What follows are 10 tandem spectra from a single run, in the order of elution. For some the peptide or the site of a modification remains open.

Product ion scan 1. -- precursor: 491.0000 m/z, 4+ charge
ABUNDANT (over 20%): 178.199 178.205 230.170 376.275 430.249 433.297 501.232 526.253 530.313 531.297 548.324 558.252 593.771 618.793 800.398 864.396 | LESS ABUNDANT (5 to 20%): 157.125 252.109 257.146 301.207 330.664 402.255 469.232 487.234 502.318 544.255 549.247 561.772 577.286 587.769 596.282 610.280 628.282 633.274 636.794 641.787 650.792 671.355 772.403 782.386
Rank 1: (+229.16)-AEM(+15.99)TGEHNANLN(+0.98)GK(+229.16) - 90%
Peak annotations: 230.17 = cleaved tag; 252.11 = HN internal; 301.21 = b1+; 376.28 = y1+; 402.26 = a2+; 430.25 = b2+; 433.30 = y2+; 501.23 = b7++; 530.31 = y3-H2O+; 531.30 = y3-NH3+; 548.32 = y3+; 549.25 = b8-H2O++; 558.25 = b8++; 577.29 = b3+; 593.77 = b9++; 641.79 = b10-H2O++; 650.79 = b10++; 671.36 = b5-CH4SO+; 800.40 = b6-CH4SO+; 864.40 = b6+

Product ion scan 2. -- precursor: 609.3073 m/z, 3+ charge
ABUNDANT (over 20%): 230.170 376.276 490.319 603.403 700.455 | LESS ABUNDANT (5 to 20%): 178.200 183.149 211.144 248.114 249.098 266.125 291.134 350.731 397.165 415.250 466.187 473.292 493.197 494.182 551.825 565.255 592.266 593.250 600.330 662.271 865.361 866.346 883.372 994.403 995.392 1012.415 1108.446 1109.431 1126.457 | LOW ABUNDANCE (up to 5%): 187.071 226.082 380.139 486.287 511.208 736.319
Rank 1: QHMNVSGEENPLNK(+229.16) - 99%
Peak annotations: 183.15 = PL-CO internal; 187.07 = GE internal; 211.14 = PL internal; 230.17 = cleaved tag; 248.11 = b2-H2O+; 249.10 = b2-NH3+; 266.13 = b2+; 350.73 = y4++; 376.28 = y1+; 380.14 = b3-NH3+; 397.17 = b3+; 473.29 = y2-NH3+; 490.32 = y2+; 493.20 = b4-H2O+; 494.18 = b4-NH3+; 511.21 = b4+; 592.27 = b5-H2O+; 593.25 = b5-NH3+; 603.40 = y3+; 700.46 = y4+; 736.32 = b7-H2O+; 865.36 = b8-H2O+; 866.35 = b8-NH3+; 883.37 = b8+; 994.40 = b9-H2O+; 995.39 = b9-NH3+; 1012.42 = b9+; 1108.45 = b10-H2O+; 1109.43 = b10-NH3+; 1126.46 = b10+

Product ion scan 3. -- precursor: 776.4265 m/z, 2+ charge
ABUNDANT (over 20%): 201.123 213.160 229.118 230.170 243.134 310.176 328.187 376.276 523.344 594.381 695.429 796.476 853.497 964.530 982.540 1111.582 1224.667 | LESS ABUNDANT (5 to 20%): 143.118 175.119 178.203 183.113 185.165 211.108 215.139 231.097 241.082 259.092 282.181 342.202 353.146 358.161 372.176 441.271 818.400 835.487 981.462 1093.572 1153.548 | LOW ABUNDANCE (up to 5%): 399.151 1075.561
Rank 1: EVVLEEGTTAFK(+229.16) - 99%
Peak annotations: 185.17 = VL-CO internal; 201.12 = a2+; 211.11 = b2-H2O+; 213.16 = VL internal; 215.14 = LE-CO internal; 229.12 = b2+; 230.17 = cleaved tag; 231.10 = EE-CO internal; 241.08 = EE-H2O internal; 243.13 = LE internal; 259.09 = EE internal; 310.18 = b3-H2O+; 328.19 = b3+; 342.20 = VLE internal; 372.18 = LEE internal; 376.28 = y1+; 441.27 = b4+; 523.34 = y2+; 594.38 = y3+; 695.43 = y4+; 796.48 = y5+; 835.49 = y6-H2O+; 853.50 = y6+; 964.53 = y7-H2O+; 982.54 = y7+; 1093.57 = y8-H2O+; 1111.58 = y8+; 1224.67 = y9+

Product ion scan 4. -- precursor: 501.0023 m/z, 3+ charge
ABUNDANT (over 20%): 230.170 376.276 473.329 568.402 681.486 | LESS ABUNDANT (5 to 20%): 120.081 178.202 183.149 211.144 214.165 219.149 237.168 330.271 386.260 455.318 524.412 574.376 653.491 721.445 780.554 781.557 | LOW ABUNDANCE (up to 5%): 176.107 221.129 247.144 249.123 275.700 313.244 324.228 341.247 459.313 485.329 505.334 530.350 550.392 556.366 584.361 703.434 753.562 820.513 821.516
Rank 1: K(+229.16)PLIVFTPK(+229.16) - 98%
Peak annotations: 120.08 = imm F; 183.15 = PL-CO internal; 211.14 = PL internal; 219.15 = VF-CO internal; 221.13 = FT-CO internal; 230.17 = cleaved tag; 237.17 = y2++; 247.14 = VF internal; 249.12 = FT internal; 275.70 = b3-H2O++; 324.23 = PLI internal; 330.27 = a1+; 341.25 = b4++; 376.28 = y1+; 455.32 = b2+; 473.33 = y2+; 550.39 = b3-H2O+; 556.37 = y3-H2O+; 568.40 = b3+; 574.38 = y3+; 653.49 = a4+; 681.49 = b4+; 703.43 = y4-H2O+; 721.45 = y4+; 780.55 = b5+; 820.51 = y5+

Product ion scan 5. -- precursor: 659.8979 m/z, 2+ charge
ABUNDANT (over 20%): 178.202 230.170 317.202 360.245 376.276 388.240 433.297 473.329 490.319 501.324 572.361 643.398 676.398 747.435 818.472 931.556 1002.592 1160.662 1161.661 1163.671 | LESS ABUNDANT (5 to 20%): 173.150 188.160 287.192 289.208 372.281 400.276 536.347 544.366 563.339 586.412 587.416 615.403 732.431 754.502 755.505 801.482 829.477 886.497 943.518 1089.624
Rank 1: (+229.16)-SALAAWGGK(+229.16) - 99%
Peak annotations: 230.17 = cleaved tag; 289.21 = a1+; 317.20 = b1+; 360.25 = a2+; 376.28 = y1+; 388.24 = b2+; 433.30 = y2+; 473.33 = a3+; 490.32 = y3+; 501.32 = b3+; 544.37 = a4+; 572.36 = b4+; 615.40 = a5+; 643.40 = b5+; 676.40 = y4+; 747.44 = y5+; 801.48 = a6+; 818.47 = y6+; 829.48 = b6+; 886.50 = b7+; 931.56 = y7+; 943.52 = b8+; 1002.59 = y8+

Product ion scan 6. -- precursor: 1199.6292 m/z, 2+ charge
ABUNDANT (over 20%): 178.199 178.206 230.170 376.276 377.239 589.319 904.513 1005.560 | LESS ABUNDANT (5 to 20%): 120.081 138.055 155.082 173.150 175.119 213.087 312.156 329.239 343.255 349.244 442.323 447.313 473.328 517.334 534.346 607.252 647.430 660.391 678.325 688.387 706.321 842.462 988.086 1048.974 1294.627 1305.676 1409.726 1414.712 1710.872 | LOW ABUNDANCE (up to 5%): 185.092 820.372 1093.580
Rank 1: (+229.16)-FPDVPGFSW(+31.99)VTPC(+57.02)ISAK(+229.16) - 90%
Peak annotations: 120.08 = imm F; 155.08 = PG internal; 185.09 = PD-CO internal; 213.09 = PD internal; 230.17 = cleaved tag; 312.16 = PDV internal; 349.24 = a1+; 376.28 = y1+; 377.24 = b1+; 447.31 = y2+; 534.35 = y3+; 589.32 = b3+; 607.25 = PGFSW(+31.99) internal; 647.43 = y4+; 660.39 = a4+; 688.39 = b4+; 706.32 = PGFSW(+31.99)V internal; 842.46 = b6+; 904.51 = y6+; 1005.56 = y7+; 1294.63 = b9+; 1305.68 = y9-NH3+; 1409.73 = y10+; 1710.87 = y13+

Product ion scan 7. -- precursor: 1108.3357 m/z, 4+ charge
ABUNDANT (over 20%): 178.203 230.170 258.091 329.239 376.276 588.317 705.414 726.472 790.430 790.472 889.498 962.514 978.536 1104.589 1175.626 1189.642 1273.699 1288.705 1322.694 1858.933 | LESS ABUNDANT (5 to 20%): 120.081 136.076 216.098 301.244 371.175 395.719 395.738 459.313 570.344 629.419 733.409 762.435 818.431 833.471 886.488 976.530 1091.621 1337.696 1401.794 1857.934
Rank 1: (+229.16)-VPGSYGVSQAFPC(+57.02)ILGLDLAPHHIYGLPASEYPGLM(+15.99)K(+229.16) with an M+1 precursor - 75%; else (+229.16)-VPGSYGVSQAFPC(+57.02)ILGLDLAPHHIYGLPASEYP(+15.99)GLMK(+229.16) with an M+1 precursor - 15%
Peak annotations (top candidate): 120.08 = imm F; 136.08 = imm Y; 230.17 = cleaved tag; 301.24 = a1+; 329.24 = b1+; 371.18 = PC(+57.02)I internal; 376.28 = y1+; 395.74 = y5++; 459.31 = y2-CH4SO+; 570.34 = b4+; 629.42 = y4-CH4SO+; 705.41 = a5+; 726.47 = y5-CH4SO+; 733.41 = b5+; 762.44 = a6+; 790.43 = b6+; 790.47 = y5+; 889.50 = b7+; 976.53 = b8+; 1104.59 = b9+; 1175.63 = b10+; 1273.70 = y10-CH4SO+; 1322.69 = b11+; 1337.70 = y10+

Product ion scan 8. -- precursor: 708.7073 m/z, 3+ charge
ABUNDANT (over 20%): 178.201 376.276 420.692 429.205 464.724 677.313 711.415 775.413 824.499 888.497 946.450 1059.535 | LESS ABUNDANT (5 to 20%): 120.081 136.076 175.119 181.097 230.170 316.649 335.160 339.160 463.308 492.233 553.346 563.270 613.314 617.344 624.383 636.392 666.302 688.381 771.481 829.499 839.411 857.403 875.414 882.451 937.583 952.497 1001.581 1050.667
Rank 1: (+229.16)-DM(+15.99)ANPTALLLSAVMM(+31.99)LR - 45%; else (+229.16)-DM(+15.99)ANPTALLLSAVM(+31.99)MLR - 45%
Peak annotations (top candidate): 175.12 = y1+; 230.17 = cleaved tag; 492.23 = b2+; 563.27 = b3+; 613.31 = b4-CH4SO+; 677.31 = b4+; 839.41 = y7+; 857.40 = b6-H2O+; 875.41 = b6+; 882.45 = b7-CH4SO+; 946.45 = b7+; 952.50 = y8+; 1059.54 = b8+

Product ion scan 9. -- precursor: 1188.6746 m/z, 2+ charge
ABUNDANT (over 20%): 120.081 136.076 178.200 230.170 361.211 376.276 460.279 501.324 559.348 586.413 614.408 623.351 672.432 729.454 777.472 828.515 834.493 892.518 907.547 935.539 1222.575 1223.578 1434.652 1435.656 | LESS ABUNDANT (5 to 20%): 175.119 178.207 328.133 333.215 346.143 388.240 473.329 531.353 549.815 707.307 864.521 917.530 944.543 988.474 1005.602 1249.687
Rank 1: (+229.16)-MVVLGYINEAIDAGNPLK(+229.16) with an M+1 precursor - 98%
Peak annotations: 136.08 = imm Y; 230.17 = cleaved tag; 333.22 = a1+; 361.21 = b1+; 376.28 = y1+; 460.28 = b2+; 531.35 = a3+; 559.35 = b3+; 586.41 = y3+; 672.43 = b4+; 729.45 = b5+; 828.52 = y6+; 864.52 = a6+; 892.52 = b6+; 1005.60 = b7+

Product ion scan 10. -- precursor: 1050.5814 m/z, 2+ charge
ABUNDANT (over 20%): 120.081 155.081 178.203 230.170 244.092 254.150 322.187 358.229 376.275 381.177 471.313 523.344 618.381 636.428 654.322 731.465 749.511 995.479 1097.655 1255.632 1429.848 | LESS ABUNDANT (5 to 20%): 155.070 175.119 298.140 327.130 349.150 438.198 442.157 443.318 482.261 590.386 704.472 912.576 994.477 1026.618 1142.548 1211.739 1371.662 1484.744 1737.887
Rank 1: LDQDTVFALANYILFK(+229.16) - 90%
Peak annotations: 120.08 = imm F; 230.17 = cleaved tag; 349.15 = ANY internal; 376.28 = y1+; 523.34 = y2+; 636.43 = y3+; 749.51 = y4+; 912.58 = y5+; 1026.62 = y6+; 1097.66 = y7+

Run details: Material from Mus musculus was analysed. The sample: run type: fraction series; material: liver; genotype: Hlcs floxed; time: 24 h fasted; tmt mix: eGFP-injected control and iCre-injected Hlcs liver knockout; fraction: 12. The peptides come from proteins digested with trypsin. Instrument: Orbitrap Fusion Lumos (fragmentation by HCD).